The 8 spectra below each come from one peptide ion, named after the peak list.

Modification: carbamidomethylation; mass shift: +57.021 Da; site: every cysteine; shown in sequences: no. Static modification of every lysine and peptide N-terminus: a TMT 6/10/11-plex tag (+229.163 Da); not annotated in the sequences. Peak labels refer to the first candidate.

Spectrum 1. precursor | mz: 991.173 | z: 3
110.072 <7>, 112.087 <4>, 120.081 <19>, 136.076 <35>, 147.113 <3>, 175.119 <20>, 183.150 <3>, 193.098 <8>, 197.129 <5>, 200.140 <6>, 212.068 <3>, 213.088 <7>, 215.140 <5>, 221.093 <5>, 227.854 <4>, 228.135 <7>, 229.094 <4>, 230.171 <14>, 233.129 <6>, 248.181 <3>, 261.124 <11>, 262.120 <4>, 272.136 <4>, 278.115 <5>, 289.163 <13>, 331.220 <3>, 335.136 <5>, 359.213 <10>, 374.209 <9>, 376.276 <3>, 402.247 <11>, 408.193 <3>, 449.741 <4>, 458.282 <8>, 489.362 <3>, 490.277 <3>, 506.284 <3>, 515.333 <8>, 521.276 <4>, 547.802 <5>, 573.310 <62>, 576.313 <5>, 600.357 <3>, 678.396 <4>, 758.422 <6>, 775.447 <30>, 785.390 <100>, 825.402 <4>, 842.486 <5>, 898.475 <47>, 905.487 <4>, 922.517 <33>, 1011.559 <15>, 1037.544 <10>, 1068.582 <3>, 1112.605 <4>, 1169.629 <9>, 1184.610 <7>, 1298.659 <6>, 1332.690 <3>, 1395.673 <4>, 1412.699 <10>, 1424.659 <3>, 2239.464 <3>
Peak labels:
m/z 112.09: R-17 immonium
m/z 120.08: F immonium
m/z 136.08: Y immonium
m/z 175.12: y1
m/z 193.10: int. GY-28
m/z 197.13: int. LT-18
m/z 200.14: int. NI-28
m/z 213.09: int. DP
m/z 215.14: int. LT
m/z 221.09: int. GY
m/z 228.14: int. NI
m/z 229.09: int. NN
m/z 230.17: tag ion
m/z 233.13: int. PY-28
m/z 261.12: int. PY
m/z 262.12: int. NF
m/z 272.14: y2-17
m/z 278.12: int. YN
m/z 289.16: y2
m/z 331.22: a1
m/z 335.14: int. GYN
m/z 359.21: b1
m/z 374.21: int. PYL
m/z 402.25: y3
m/z 408.19: int. FPY
m/z 458.28: b2
m/z 515.33: y4
m/z 521.28: int. FPYL
m/z 573.31: b3
m/z 678.40: y5
m/z 758.42: y6-17
m/z 775.45: y6
m/z 785.39: b5
m/z 898.48: b6
m/z 905.49: y7-17
m/z 922.52: y7
m/z 1011.56: b7
m/z 1037.54: y8
m/z 1112.61: b8
m/z 1169.63: b9
m/z 1184.61: y9
m/z 1298.66: y10
m/z 1332.69: b10
m/z 1395.67: y11-17
m/z 1412.70: y11
Interpretation: EVDPDILTGYNINNFDFPYLLNR
Probability correct: 99%
Protein's organism: Drosophila melanogaster | Residues the ladder does not order: P4-D5, N11-I12

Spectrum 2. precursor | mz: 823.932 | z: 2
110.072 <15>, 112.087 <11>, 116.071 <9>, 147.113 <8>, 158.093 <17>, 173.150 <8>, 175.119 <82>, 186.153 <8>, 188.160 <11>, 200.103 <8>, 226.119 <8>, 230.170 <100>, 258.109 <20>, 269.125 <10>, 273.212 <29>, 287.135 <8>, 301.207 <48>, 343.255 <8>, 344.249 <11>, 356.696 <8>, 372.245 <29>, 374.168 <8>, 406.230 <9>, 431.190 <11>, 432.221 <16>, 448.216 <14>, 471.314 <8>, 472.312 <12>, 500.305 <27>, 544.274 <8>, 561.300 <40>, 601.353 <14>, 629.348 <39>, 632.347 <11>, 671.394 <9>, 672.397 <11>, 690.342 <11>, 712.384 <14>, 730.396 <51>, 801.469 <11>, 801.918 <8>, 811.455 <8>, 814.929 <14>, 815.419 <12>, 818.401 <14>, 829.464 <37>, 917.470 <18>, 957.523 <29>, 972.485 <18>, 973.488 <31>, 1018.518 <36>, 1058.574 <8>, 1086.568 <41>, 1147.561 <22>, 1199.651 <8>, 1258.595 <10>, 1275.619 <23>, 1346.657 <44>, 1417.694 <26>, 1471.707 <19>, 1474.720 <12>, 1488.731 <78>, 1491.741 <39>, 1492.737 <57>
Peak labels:
m/z 112.09: R-17 immonium
m/z 158.09: y1-17
m/z 175.12: y1
m/z 200.10: int. AQ
m/z 230.17: tag ion
m/z 258.11: int. QE
m/z 273.21: a1
m/z 287.14: y2-17
m/z 301.21: b1
m/z 344.25: a2
m/z 372.25: b2
m/z 374.17: y3-17
m/z 431.19: y4-17
m/z 448.22: y4
m/z 472.31: a3
m/z 500.31: b3
m/z 544.27: y5-17
m/z 561.30: y5
m/z 601.35: a4
m/z 629.35: b4
m/z 690.34: y6
m/z 712.38: b5-18
m/z 730.40: b5
m/z 801.47: a6
m/z 811.46: b6-18
m/z 814.93: precursor-18^2
m/z 815.42: precursor-17^2
m/z 818.40: y7
m/z 829.46: b6
m/z 917.47: y8
m/z 957.52: b7
m/z 1018.52: y9
m/z 1058.57: a8
m/z 1086.57: b8
m/z 1147.56: y10
m/z 1199.65: b9
m/z 1258.60: y11-17
m/z 1275.62: y11
m/z 1346.66: y12
Interpretation: AAQETVQELGSER
Probability correct: 99%
Residues the ladder does not order: G10-E12

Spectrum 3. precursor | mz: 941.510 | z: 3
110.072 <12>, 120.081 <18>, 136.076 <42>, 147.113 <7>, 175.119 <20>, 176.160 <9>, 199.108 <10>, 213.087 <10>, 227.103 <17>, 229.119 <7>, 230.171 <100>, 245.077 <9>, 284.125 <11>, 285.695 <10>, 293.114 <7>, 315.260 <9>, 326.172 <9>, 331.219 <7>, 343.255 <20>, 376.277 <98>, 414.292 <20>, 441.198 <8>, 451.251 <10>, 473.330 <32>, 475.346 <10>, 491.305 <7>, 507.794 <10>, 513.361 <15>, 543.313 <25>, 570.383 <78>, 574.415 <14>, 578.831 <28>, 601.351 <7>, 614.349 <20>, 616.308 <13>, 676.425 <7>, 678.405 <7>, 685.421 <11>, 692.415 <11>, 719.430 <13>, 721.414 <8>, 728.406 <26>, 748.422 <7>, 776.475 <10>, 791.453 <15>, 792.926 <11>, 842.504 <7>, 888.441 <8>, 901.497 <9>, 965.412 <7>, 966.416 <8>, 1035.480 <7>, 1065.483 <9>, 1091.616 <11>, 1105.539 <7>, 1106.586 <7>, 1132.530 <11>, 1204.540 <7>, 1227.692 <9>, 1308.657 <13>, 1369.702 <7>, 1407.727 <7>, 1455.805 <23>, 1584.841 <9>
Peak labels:
m/z 199.11: int. EP-28
m/z 227.10: int. EP
m/z 229.12: int. LD
m/z 230.17: tag ion
m/z 245.08: int. DE
m/z 326.17: int. PEV
m/z 376.28: y1
m/z 441.20: int. PEVD
m/z 451.25: b6^2
m/z 473.33: y2
m/z 507.79: b7^2
m/z 543.31: b8^2
m/z 578.83: b9^2
m/z 614.35: b10^2
m/z 685.42: b4
m/z 728.41: b12^2
m/z 792.93: b13^2
m/z 901.50: b6
m/z 1227.69: b10
m/z 1455.81: b12
m/z 1584.84: b13
Interpretation: RLADSEIAAALDEPEVDEVPPK
Probability correct: 99%
Protein's organism: Drosophila melanogaster | Residues the ladder does not order: R1-D4, S5-E6, L11-D12, P14-P20

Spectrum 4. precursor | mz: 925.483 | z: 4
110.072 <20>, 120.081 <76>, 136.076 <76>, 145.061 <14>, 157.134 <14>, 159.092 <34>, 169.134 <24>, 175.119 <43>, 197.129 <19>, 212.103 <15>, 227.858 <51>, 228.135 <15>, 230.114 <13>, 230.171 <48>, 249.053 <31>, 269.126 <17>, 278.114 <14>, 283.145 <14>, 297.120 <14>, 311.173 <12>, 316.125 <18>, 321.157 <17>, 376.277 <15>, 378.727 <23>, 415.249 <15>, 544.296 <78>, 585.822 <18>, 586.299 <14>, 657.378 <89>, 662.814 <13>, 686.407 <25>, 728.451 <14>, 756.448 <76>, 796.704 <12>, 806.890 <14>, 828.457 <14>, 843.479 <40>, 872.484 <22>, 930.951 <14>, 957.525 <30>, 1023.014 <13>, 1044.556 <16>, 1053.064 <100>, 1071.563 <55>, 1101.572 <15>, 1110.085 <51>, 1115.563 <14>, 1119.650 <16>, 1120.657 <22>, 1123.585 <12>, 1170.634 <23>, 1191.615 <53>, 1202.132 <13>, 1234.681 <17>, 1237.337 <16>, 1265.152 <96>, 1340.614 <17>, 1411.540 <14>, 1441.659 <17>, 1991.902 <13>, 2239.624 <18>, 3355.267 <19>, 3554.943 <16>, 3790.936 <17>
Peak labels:
m/z 120.08: F immonium
m/z 136.08: Y immonium
m/z 145.06: int. SG
m/z 169.13: int. PV-28
m/z 175.12: y1
m/z 197.13: int. PV
m/z 212.10: int. NP
m/z 228.14: int. VQ
m/z 230.17: tag ion
m/z 278.11: int. YN
m/z 311.17: int. NPV
m/z 316.13: int. SGGN
m/z 321.16: y2-17
m/z 415.25: b2
m/z 544.30: b3
m/z 657.38: b4
m/z 728.45: a5
m/z 756.45: b5
m/z 843.48: b6
m/z 957.53: b8
m/z 1044.56: y18-17^2
m/z 1053.06: y18^2
m/z 1071.56: b9
m/z 1101.57: y19-17^2
m/z 1110.09: y19^2
m/z 1119.65: y10
m/z 1120.66: y10 13C
m/z 1170.63: b10
m/z 1191.62: y20^2
m/z 1234.68: y11
m/z 1265.15: y21^2
Interpretation: NAEIVSGGNVFYNPVQEFNRDLSIAALNVYR
Probability correct: 90%
Protein's organism: Drosophila melanogaster | Residues the ladder does not order: N1-A2, P14-R20, L22-Y30

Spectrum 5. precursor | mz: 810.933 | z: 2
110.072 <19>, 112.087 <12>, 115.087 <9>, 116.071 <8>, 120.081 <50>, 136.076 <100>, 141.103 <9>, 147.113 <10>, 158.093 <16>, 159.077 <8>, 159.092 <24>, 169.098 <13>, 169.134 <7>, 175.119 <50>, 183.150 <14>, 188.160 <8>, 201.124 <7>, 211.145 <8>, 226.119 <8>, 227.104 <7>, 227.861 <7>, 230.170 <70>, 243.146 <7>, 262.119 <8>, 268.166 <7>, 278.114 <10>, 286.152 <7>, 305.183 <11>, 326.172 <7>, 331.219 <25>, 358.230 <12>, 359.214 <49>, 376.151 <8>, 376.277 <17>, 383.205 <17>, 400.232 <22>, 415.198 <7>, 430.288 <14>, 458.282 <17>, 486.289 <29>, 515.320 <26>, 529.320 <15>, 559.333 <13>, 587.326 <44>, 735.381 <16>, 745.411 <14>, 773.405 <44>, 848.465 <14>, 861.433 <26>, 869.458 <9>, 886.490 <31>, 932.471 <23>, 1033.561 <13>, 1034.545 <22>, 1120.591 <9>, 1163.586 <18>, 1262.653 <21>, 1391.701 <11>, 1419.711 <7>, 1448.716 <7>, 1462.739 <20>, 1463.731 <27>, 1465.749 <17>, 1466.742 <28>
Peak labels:
m/z 112.09: R-17 immonium
m/z 120.08: F immonium
m/z 141.10: int. PA-28
m/z 158.09: y1-17
m/z 159.09: W immonium
m/z 169.10: int. PA
m/z 175.12: y1
m/z 226.12: int. PAG
m/z 230.17: tag ion
m/z 286.15: y3-17
m/z 331.22: a1
m/z 359.21: b1
m/z 383.21: y4-17
m/z 400.23: y4
m/z 415.20: int. VEW
m/z 430.29: a2
m/z 458.28: b2
m/z 559.33: a3
m/z 587.33: b3
m/z 735.38: y7
m/z 745.41: a4
m/z 773.41: b4
m/z 848.47: y8
m/z 886.49: b5
m/z 1033.56: b6
m/z 1034.55: y9
m/z 1120.59: b7
m/z 1163.59: y10
m/z 1262.65: y11
Interpretation: EVEWIFSTPAGR
Probability correct: 99%
Residues the ladder does not order: P9-G11

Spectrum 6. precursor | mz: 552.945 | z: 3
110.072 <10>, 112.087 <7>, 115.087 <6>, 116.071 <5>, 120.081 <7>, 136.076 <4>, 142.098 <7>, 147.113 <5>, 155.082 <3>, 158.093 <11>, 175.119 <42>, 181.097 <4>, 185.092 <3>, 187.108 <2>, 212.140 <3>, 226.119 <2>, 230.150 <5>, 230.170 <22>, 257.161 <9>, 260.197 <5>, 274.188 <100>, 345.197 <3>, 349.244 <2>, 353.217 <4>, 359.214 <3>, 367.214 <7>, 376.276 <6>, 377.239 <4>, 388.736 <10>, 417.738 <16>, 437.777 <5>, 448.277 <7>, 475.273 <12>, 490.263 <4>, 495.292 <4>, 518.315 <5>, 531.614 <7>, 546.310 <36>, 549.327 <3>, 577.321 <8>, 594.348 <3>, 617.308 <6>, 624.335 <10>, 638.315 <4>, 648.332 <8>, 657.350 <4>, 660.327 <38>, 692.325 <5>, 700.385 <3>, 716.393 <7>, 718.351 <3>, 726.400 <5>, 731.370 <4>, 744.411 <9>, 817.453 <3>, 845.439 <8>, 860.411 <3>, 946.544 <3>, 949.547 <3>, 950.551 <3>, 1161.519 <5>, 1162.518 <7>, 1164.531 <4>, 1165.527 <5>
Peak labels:
m/z 112.09: R-17 immonium
m/z 120.08: F immonium
m/z 158.09: y1-17
m/z 175.12: y1
m/z 230.17: tag ion
m/z 257.16: y2-17
m/z 274.19: y2
m/z 349.24: a1
m/z 367.21: b4^2
m/z 377.24: b1
m/z 448.28: b2
m/z 490.26: y4
m/z 531.61: precursor-64^3
m/z 549.33: a3
m/z 577.32: b3
m/z 648.33: y6
m/z 692.33: b10^2
m/z 716.39: b4-17
m/z 731.37: y7-64
m/z 845.44: b5-17
m/z 860.41: y8-64
Interpretation: FAEREM(ox)GTTDVR
Probability correct: 99%
Protein's organism: Drosophila melanogaster | Residues the ladder does not order: E5-M6, G7-T8, T9-D10

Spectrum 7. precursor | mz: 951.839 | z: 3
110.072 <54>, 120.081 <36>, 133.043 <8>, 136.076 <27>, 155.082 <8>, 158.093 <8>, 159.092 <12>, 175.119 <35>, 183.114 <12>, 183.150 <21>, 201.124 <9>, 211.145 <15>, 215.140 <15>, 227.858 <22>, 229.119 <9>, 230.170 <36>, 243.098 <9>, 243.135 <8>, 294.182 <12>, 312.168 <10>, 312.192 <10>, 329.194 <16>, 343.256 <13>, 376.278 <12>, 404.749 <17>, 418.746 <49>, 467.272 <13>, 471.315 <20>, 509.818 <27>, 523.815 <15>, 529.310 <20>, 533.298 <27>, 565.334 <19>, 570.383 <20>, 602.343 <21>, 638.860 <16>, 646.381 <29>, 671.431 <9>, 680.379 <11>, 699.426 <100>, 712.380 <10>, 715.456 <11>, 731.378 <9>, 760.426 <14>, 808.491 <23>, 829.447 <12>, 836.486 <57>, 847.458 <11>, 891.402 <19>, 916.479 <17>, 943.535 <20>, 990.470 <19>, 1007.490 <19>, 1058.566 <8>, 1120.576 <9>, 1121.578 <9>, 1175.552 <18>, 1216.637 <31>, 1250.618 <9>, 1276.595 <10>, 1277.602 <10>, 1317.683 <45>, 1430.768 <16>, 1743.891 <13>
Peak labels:
m/z 110.07: H immonium
m/z 158.09: y1-17
m/z 159.09: W immonium
m/z 175.12: y1
m/z 183.15: int. PI-28
m/z 201.12: int. VE-28
m/z 211.15: int. PI
m/z 215.14: int. IT
m/z 229.12: int. VE
m/z 230.17: tag ion
m/z 294.18: int. PIT-18
m/z 312.19: int. PIT
m/z 343.26: b1
m/z 418.75: b5^2
m/z 467.27: b6^2
m/z 471.32: b2
m/z 523.82: b7^2
m/z 565.33: b8-18^2
m/z 570.38: b3
m/z 602.34: y4
m/z 638.86: b9^2
m/z 671.43: a4
m/z 699.43: b4
m/z 712.38: b10^2
m/z 808.49: a5
m/z 836.49: b5
m/z 943.54: y7
m/z 1058.57: y8
m/z 1216.64: y10
m/z 1317.68: y11
m/z 1430.77: y12
m/z 1743.89: y15-64
Interpretation: LQVEHPITEM(ox)ITGTDLVEWQIR
Probability correct: 99%
Protein's organism: Drosophila melanogaster | Residues the ladder does not order: T8-E9, G13-T14, L16-E18, W19-I21

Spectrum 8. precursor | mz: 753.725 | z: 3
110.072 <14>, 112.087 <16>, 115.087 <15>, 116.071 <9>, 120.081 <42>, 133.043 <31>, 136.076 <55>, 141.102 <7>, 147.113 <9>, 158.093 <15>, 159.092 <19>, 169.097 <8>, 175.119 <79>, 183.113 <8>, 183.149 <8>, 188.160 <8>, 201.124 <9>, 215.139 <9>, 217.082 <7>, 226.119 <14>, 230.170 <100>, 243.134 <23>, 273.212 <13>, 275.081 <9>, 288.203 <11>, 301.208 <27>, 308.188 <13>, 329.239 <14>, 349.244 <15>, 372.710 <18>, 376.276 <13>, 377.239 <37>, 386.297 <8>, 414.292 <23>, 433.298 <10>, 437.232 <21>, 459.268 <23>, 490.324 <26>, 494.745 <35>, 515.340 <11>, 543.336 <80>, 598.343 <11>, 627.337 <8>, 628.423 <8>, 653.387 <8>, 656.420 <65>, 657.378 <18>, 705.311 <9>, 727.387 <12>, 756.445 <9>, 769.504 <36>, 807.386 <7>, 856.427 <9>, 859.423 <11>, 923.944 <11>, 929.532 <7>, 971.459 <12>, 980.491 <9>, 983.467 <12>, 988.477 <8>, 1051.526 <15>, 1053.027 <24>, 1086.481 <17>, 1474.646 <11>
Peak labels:
m/z 112.09: R-17 immonium
m/z 133.04: C(cam) immonium
m/z 158.09: y1-17
m/z 175.12: y1
m/z 215.14: int. LE-28
m/z 230.17: tag ion
m/z 243.13: int. LE
m/z 273.21: a1
m/z 275.08: int. CN
m/z 288.20: y2
m/z 301.21: b1
m/z 308.19: y5^2
m/z 372.71: y6^2
m/z 386.30: a2
m/z 414.29: b2
m/z 437.23: y7^2
m/z 459.27: y4
m/z 494.75: y8^2
m/z 515.34: a3
m/z 543.34: b3
m/z 598.34: y5-17
m/z 628.42: a4
m/z 656.42: b4
m/z 727.39: y6-17
m/z 769.50: b5
m/z 856.43: y7-17
m/z 929.53: b6
m/z 971.46: y8-17
m/z 988.48: y8
m/z 1086.48: y9-17
Interpretation: ALELLCNLDDEERGNLR
Probability correct: 99%
Residues the ladder does not order: N7-D9, G14-N15

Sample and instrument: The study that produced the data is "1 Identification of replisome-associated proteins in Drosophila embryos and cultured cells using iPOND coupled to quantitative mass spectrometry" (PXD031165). The sample was sourced from Drosophila melanogaster. iPOND (isolation of proteins on nascent DNA) coupled to TMT quantitative proteomics was used to identify replication fork-associated proteins in post-MZT Drosophila embryos and cultured S2 cells. EdU pulse-labelled samples were compared with thymidine chase controls across biological replicates multiplexed in one TMT experiment per system. Conditions of this sample: extract: iPOND streptavidin pull-down of EdU-labelled nascent chromatin; multiplexed conditions: EdU pulse and thymidine chase replicates. The proteins had been digested by trypsin. Fragmentation was carried out by HCD.